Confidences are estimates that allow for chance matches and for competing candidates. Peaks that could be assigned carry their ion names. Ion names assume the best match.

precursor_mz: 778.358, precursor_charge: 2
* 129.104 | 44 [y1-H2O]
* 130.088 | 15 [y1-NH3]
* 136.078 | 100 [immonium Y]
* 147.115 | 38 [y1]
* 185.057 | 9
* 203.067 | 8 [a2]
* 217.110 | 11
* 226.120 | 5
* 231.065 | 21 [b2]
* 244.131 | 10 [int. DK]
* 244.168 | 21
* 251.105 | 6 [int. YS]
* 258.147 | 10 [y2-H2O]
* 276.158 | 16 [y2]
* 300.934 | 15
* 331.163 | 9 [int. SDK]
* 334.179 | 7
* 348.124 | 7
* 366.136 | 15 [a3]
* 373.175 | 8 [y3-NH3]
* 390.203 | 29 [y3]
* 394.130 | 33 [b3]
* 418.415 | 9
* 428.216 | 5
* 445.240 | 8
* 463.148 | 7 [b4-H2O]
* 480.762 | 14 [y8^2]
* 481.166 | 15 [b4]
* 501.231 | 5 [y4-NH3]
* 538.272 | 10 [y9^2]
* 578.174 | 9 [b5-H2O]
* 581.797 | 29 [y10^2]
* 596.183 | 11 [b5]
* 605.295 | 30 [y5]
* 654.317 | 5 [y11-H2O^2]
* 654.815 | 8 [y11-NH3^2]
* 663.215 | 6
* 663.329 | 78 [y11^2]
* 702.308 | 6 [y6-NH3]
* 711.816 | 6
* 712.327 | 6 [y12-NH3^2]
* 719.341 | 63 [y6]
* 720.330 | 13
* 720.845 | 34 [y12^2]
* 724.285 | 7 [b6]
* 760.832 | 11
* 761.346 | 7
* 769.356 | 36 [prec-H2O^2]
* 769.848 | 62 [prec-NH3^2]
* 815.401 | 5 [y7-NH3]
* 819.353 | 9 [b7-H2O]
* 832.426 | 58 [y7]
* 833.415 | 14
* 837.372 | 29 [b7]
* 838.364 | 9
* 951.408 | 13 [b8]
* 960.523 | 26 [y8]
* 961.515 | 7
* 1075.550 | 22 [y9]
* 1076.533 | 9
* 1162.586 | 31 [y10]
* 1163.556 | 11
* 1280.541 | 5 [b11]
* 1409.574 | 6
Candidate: DDYSDKINSQNEK (99%)
Molecular formula: C63H98N18O28
Monoisotopic mass: 1554.6798 Da
Backbone bonds with an ion: 11 of 12
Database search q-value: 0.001
Source protein: NlpC/P60 family protein (RAK27_03750, A0AAW9JR37)
Protein's organism: Carnobacterium maltaromaticum
Specificity: one end was not made by the enzyme

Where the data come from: Sample details: material: bacterial cells; medium: meat simulation medium; time: exponential growth phase. The protein sample was treated with trypsin for digestion. MS2 spectra: HCD, acquired on Q Exactive HF-X.